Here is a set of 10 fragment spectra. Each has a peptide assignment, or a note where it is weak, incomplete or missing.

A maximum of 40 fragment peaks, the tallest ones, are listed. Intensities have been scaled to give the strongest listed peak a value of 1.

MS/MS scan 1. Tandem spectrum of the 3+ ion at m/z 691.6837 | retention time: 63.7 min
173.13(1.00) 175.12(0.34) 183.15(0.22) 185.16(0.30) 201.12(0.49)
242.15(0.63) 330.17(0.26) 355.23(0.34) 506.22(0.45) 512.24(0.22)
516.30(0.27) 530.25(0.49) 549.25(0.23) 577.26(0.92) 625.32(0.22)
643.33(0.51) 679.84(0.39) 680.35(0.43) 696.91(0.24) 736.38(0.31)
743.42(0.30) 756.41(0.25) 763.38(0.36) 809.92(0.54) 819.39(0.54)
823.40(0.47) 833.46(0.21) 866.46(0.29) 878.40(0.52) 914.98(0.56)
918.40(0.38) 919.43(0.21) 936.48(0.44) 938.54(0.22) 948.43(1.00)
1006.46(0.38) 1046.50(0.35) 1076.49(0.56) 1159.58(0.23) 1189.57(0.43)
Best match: SLEAEILQLQEELAS(+27.99)SER (0.45); SLEAEILQLQEELASS(+27.99)ER (0.45)
Matched peaks, assuming the first: 175.12 y1 | 506.22 y4 | 577.26 y5 | 819.39 y7 | 948.43 y8 | 1076.49 y9 | 1189.57 y10 | 201.12 b2 | 330.17 b3 | 530.25 b5 | 643.33 b6 | 756.41 b7 | 512.24 b5-18 | 625.32 b6-18 | 866.46 b8-18 | 173.13 a2 | 242.15 LQ internal

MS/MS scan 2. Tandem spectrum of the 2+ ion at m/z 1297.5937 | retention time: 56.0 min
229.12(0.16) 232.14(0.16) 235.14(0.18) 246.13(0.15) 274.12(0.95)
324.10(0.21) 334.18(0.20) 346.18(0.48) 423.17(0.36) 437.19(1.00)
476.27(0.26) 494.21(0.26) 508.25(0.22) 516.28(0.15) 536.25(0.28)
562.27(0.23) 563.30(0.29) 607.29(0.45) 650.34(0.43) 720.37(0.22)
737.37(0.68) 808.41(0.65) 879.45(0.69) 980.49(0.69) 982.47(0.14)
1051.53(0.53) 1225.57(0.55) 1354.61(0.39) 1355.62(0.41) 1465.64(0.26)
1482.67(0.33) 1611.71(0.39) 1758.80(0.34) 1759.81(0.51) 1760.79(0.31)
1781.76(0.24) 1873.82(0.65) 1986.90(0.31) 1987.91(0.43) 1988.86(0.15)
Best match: LC(+57.02)YVALDFEQE(+14.02)MAMAASSSSLEK (0.75)
Matched peaks: 476.27 y4 | 563.30 y5 | 650.34 y6 | 737.37 y7 | 808.41 y8 | 879.45 y9 | 1355.62 y13 | 1759.81 y16 | 1987.91 y18 | 274.12 b2 | 437.19 b3 | 536.25 b4 | 607.29 b5 | 982.47 b8 | 246.13 a2 | 229.12 LD internal | 324.10 C(+57.02)Y internal | 334.18 YVA internal | 423.17 C(+57.02)YV internal | 494.21 C(+57.02)YVA internal

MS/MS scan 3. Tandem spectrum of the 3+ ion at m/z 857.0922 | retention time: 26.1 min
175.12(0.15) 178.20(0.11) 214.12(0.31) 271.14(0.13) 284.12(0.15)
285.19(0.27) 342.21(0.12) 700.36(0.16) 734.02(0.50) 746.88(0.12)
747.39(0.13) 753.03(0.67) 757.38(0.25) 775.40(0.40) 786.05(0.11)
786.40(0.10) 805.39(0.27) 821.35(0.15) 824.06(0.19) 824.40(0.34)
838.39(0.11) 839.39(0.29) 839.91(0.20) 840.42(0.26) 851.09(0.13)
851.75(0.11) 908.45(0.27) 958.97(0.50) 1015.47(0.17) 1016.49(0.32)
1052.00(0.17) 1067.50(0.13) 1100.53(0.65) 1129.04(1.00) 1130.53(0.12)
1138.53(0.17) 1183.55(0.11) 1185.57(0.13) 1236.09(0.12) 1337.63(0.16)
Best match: VGGVGPADTHEPLRPEAE(+57.02)PGELER (0.25); VGGVGPADTHEPLRPE(+57.02)AEPGELER (0.20); VGGVGPADTHEPLRPEAEPGE(+57.02)LER (0.15); VGGVGPADTHEPLRPEAEPGELE(+57.02)R (0.15)
Matched peaks, assuming the first: 175.12 y1 | 700.36 y6 | 1183.55 y10 | 775.40 y13^2 | 839.91 y14^2 | 908.45 y15^2 | 958.97 y16^2 | 1016.49 y17^2 | 1052.00 y18^2 | 1100.53 y19^2 | 1129.04 y20^2 | 786.05 y21^3 | 824.06 y23^3 | 214.12 b3 | 271.14 GGVG internal | 284.12 E(+57.02)P internal | 824.40 y23^3 13C | 840.42 y14^2 13C

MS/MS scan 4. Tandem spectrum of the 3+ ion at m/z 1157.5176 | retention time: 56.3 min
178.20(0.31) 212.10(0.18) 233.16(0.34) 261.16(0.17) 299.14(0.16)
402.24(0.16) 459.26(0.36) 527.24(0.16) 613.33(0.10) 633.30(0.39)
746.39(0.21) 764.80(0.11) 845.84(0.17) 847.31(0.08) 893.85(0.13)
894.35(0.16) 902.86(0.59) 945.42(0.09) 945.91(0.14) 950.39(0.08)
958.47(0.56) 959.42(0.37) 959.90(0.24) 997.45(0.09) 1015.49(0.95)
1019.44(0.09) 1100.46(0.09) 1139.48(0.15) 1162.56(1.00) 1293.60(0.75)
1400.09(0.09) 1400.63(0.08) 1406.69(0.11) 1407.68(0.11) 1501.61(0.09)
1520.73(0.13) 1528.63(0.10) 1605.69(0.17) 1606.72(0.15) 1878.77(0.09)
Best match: LFPNSLDQTDMHGDSEYNIMFGPDIC(+71.04)GPGTK (0.40)
Matched peaks: 402.24 y4 | 459.26 y5 | 633.30 y6 | 746.39 y7 | 958.47 y9 | 1015.49 y10 | 1162.56 y11 | 1293.60 y12 | 1406.69 y13 | 1520.73 y14 | 1400.09 y25^2 | 1605.69 y29^2 | 261.16 b2 | 233.16 a2 | 212.10 PN internal | 299.14 PNS internal | 527.24 PNSLD internal

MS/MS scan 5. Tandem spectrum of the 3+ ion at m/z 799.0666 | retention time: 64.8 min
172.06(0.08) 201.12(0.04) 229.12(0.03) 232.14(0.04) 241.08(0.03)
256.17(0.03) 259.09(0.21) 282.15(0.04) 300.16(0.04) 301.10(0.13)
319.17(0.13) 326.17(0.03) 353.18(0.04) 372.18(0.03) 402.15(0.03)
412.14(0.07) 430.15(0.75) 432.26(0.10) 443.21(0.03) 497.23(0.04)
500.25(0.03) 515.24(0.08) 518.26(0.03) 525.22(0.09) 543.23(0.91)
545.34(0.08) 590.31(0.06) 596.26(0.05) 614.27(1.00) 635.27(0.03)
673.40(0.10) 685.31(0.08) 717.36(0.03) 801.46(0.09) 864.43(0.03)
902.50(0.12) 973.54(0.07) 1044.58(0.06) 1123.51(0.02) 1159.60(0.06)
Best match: not identified

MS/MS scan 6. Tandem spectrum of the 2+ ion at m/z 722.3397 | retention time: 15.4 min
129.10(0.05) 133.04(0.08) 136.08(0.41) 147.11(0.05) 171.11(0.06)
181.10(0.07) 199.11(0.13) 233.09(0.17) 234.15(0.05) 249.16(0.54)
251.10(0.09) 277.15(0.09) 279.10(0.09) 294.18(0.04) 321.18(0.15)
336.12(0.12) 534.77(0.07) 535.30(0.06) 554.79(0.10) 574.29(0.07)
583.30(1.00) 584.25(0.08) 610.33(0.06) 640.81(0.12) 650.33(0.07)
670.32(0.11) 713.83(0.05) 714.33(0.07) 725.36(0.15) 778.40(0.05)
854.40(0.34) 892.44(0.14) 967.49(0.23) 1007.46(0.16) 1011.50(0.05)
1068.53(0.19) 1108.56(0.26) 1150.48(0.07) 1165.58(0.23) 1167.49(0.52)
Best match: YDPTIED(+57.02)SYRK (0.35)
Matched peaks: 147.11 y1 | 725.36 y5 | 854.40 y6 | 967.49 y7 | 1068.53 y8 | 534.77 y8^2 | 1165.58 y9 | 583.30 y9^2 | 640.81 y10^2 | 279.10 b2 | 129.10 y1-18 | 535.30 y4-18 | 574.29 y9-18^2 | 251.10 a2 | 713.83 prec-17^2 | 171.11 PT-28 internal | 181.10 PT-18 internal | 199.11 PT internal | 136.08 immonium Y | 714.33 prec-17^2 13C

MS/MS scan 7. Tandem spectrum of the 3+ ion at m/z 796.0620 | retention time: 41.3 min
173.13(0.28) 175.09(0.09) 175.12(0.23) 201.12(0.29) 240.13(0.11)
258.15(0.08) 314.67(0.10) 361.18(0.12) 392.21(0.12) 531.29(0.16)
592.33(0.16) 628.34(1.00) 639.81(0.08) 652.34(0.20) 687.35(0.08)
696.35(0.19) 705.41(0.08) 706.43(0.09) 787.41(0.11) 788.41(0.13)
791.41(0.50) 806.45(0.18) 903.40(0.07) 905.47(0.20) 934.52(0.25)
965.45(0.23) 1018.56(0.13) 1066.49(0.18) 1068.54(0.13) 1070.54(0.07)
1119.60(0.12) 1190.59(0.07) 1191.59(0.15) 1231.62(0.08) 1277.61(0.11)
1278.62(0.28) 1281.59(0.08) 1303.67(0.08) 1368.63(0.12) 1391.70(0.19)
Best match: KDLYANTVLSGGSTM(+57.02)YPGIADR (0.40)
Matched peaks: 175.12 y1 | 361.18 y3 | 531.29 y5 | 628.34 y6 | 314.67 y6^2 | 791.41 y7 | 1281.59 y12 | 1368.63 y13 | 905.47 b8 | 1018.56 b9 | 687.35 b6-18 | 173.13 TV-28 internal | 201.12 TV internal | 240.13 LSG-18 internal | 258.15 LSG internal

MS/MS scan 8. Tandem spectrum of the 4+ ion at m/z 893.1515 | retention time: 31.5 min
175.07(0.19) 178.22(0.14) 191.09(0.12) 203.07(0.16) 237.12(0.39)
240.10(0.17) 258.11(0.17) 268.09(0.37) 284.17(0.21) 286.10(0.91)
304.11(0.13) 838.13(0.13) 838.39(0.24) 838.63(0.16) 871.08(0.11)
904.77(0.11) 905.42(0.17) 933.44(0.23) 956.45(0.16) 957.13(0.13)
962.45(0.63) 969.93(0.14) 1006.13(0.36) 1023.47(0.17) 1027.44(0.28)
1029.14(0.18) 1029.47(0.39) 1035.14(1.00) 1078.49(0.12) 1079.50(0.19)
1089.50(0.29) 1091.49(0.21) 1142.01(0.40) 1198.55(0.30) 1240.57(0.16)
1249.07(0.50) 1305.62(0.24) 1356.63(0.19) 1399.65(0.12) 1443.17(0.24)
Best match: DSTYSMSSTLTLTKDEYERHNSYTC(+57.02)E(+14.02)ATHK (0.45); DSTYSMSSTLTLTKDEYE(+14.02)RHNSYTC(+57.02)EATHK (0.20); DSTYSMSSTLTLTKDEYER(+14.02)HNSYTC(+57.02)EATHK (0.15)
Matched peaks, assuming the first: 284.17 y2 | 969.93 y15^2 | 1027.44 y16^2 | 1091.49 y17^2 | 1142.01 y18^2 | 1198.55 y19^2 | 1249.07 y20^2 | 1305.62 y21^2 | 1399.65 y23^2 | 933.44 y23^3 | 1443.17 y24^2 | 962.45 y24^3 | 1006.13 y25^3 | 1035.14 y26^3 | 1089.50 y27^3 | 203.07 b2 | 304.11 b3 | 1240.57 y20-17^2 | 286.10 b3-18 | 175.07 a2

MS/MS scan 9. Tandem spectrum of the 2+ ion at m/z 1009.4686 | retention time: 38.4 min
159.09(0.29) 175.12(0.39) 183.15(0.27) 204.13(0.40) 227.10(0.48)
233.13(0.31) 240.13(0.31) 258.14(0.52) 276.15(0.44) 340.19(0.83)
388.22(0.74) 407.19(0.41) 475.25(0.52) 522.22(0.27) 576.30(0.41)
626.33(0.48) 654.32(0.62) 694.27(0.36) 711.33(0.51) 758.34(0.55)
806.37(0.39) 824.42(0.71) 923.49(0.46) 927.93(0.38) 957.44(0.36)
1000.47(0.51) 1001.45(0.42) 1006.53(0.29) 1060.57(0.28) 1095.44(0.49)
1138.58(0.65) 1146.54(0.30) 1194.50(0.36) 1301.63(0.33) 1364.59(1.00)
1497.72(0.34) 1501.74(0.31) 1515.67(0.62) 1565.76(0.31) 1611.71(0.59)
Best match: YPIEHGIITNWD(+57.02)DMEK (0.75)
Matched peaks: 276.15 y2 | 407.19 y3 | 522.22 y4 | 694.27 y5 | 1095.44 y8 | 1515.67 y12 | 758.34 y12^2 | 927.93 y15^2 | 923.49 b8 | 1138.58 b10 | 1611.71 b13 | 806.37 b13^2 | 258.14 y2-18 | 1006.53 b9-18 | 654.32 b11-17^2 | 233.13 a2 | 1000.47 prec-18^2 | 340.19 PIE internal | 159.09 immonium W

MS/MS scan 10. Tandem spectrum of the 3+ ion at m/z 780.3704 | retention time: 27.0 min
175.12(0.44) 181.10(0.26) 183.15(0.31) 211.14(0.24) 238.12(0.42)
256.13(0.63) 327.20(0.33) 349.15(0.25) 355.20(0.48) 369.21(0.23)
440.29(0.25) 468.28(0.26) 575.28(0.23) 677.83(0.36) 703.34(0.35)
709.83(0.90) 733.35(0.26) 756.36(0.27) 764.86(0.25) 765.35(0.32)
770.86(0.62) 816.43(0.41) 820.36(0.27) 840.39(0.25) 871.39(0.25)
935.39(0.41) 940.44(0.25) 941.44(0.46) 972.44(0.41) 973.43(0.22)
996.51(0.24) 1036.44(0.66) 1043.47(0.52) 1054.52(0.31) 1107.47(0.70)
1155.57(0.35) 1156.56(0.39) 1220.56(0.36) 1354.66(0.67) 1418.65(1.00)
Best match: IPSAVGYQPTLATDM(+57.02)GTM(+15.99)QER (0.20); IPSAVGYQPTLATDM(+15.99)GTMQE(+57.02)R (0.10)
Matched peaks, assuming the first: 175.12 y1 | 211.14 b2 | 369.21 b4 | 468.28 b5 | 816.43 b8 | 996.51 b10-18 | 183.15 a2 | 440.29 a5

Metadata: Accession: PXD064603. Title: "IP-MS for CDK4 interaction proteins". organism=Homo sapiens. Flag immunoprecipitation-mass spectrometry was used to find proteins that interact with CDK4, seeking deubiquitinases that control CDK4 stability. HEK-293T cells were transfected with Flag-tagged CDK4 or an empty Flag vector and the anti-Flag pull-downs were compared. Conditions of this sample: strain: HEK-293T; material: cells; genotype: Flag empty vector; treatment: anti-Flag immunoprecipitation; time: 48 h after transfection; extract: Flag M2-agarose pull-down, SDS-PAGE. The protein sample was treated with trypsin for digestion. Note that the data were acquired on Orbitrap Fusion Lumos with HCD fragmentation.